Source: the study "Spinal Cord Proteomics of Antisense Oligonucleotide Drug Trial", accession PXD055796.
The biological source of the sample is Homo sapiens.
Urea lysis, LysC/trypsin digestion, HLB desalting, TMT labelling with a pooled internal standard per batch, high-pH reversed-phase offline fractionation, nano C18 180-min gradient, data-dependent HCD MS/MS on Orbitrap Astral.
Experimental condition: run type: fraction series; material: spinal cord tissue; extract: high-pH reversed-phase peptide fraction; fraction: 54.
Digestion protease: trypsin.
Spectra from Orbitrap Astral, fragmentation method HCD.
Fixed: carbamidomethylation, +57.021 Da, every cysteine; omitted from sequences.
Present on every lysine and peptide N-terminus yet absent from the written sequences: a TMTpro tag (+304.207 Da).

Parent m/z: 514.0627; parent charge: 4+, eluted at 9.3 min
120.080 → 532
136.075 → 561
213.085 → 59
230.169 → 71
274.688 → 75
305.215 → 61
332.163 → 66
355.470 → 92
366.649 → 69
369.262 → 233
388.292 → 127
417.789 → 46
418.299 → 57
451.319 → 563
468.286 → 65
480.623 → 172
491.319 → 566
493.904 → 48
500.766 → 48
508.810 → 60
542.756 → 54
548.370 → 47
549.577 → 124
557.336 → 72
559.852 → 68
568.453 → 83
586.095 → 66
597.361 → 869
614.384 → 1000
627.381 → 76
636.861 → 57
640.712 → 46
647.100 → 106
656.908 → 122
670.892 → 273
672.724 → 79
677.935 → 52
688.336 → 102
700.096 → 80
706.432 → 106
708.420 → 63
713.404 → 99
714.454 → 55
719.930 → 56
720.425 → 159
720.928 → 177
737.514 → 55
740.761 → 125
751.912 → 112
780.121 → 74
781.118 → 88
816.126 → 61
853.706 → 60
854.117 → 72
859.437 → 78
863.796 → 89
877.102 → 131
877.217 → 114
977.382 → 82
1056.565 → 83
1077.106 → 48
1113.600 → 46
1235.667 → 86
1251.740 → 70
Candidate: KPFPDFVYK
Match probability: 0.99
Mods: only the fixed ones
Calculated monoisotopic mass: 2052.2230 Da
Explained intensity: 56%
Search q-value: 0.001
Protein match: Dihydropyrimidinase-related protein 2 (DPYSL2, Q16555)
Observed mass: 2052.222 Da
Order taken from the database: P4-D5
Fragment matches:
Imm-F 120.080
Imm-Y 136.075
int PD 213.085
intact tag 305.215
b1^2 369.262
b2^2 417.789
y1 451.319
b3^2 491.319
b5^2 597.361
y2 614.384
b6^2 670.892
b7^2 720.425
b7^2 isotope 720.928
b1 737.514